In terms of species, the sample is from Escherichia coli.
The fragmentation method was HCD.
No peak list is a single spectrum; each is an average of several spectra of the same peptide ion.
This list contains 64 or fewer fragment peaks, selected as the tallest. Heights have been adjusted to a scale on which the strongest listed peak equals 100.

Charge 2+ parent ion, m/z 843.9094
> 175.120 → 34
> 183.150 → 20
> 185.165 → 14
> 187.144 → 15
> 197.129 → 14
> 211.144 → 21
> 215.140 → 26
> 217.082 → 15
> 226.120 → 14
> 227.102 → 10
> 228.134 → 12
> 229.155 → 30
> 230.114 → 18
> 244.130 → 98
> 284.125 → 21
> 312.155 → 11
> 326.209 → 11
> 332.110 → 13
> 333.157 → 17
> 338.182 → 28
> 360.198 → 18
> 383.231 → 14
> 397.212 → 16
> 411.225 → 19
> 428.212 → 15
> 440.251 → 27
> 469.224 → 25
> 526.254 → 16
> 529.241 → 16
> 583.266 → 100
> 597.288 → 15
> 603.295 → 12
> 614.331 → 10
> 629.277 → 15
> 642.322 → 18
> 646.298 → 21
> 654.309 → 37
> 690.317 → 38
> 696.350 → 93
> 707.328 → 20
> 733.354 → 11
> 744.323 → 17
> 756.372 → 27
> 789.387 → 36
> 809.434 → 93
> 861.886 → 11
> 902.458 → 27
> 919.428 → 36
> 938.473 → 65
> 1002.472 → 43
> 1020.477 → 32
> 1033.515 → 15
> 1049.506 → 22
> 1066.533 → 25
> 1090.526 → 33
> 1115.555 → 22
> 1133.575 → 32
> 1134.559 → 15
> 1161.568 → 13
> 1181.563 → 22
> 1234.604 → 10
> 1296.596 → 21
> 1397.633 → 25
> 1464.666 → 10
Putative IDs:
1. Q(-17.03)SLVDAGMLVTNDQGR [99%]
Modifications: cyclisation to pyroglutamate on Q1; Calculated mass: 1685.8043 Da; Order taken from the database: Q1-L3, T11-D13, Q14-G15
Labelled peaks:
> 175.120 → 34 (y1)
> 183.150 → 20 (n/a)
> 185.165 → 14 (n/a)
> 187.144 → 15 (n/a)
> 197.129 → 14 (n/a)
> 211.144 → 21 (n/a)
> 215.140 → 26 (n/a)
> 217.082 → 15 (n/a)
> 226.120 → 14 (n/a)
> 227.102 → 10 (n/a)
> 228.134 → 12 (n/a)
> 229.155 → 30 (n/a)
> 230.114 → 18 (n/a)
> 244.130 → 98 (n/a)
> 284.125 → 21 (n/a)
> 312.155 → 11 (b3)
> 326.209 → 11 (n/a)
> 332.110 → 13 (n/a)
> 333.157 → 17 (n/a)
> 338.182 → 28 (n/a)
> 360.198 → 18 (y3)
> 383.231 → 14 (a4)
> 397.212 → 16 (n/a)
> 411.225 → 19 (b4)
> 428.212 → 15 (n/a)
> 440.251 → 27 (n/a)
> 469.224 → 25 (n/a)
> 526.254 → 16 (b5)
> 529.241 → 16 (n/a)
> 583.266 → 100 (n/a)
> 597.288 → 15 (b6)
> 603.295 → 12 (n/a)
> 614.331 → 10 (n/a)
> 629.277 → 15 (n/a)
> 642.322 → 18 (n/a)
> 646.298 → 21 (n/a)
> 654.309 → 37 (b7)
> 690.317 → 38 (y6)
> 696.350 → 93 (n/a)
> 707.328 → 20 (n/a)
> 733.354 → 11 (n/a)
> 744.323 → 17 (n/a)
> 756.372 → 27 (n/a)
> 789.387 → 36 (y7)
> 809.434 → 93 (n/a)
> 861.886 → 11 (n/a)
> 902.458 → 27 (y8)
> 919.428 → 36 (n/a)
> 938.473 → 65 (n/a)
> 1002.472 → 43 (n/a)
> 1020.477 → 32 (n/a)
> 1033.515 → 15 (y9)
> 1049.506 → 22 (n/a)
> 1066.533 → 25 (n/a)
> 1090.526 → 33 (y10)
> 1115.555 → 22 (n/a)
> 1133.575 → 32 (n/a)
> 1134.559 → 15 (n/a)
> 1161.568 → 13 (y11)
> 1181.563 → 22 (n/a)
> 1234.604 → 10 (n/a)
> 1296.596 → 21 (n/a)
> 1397.633 → 25 (n/a)
> 1464.666 → 10 (n/a)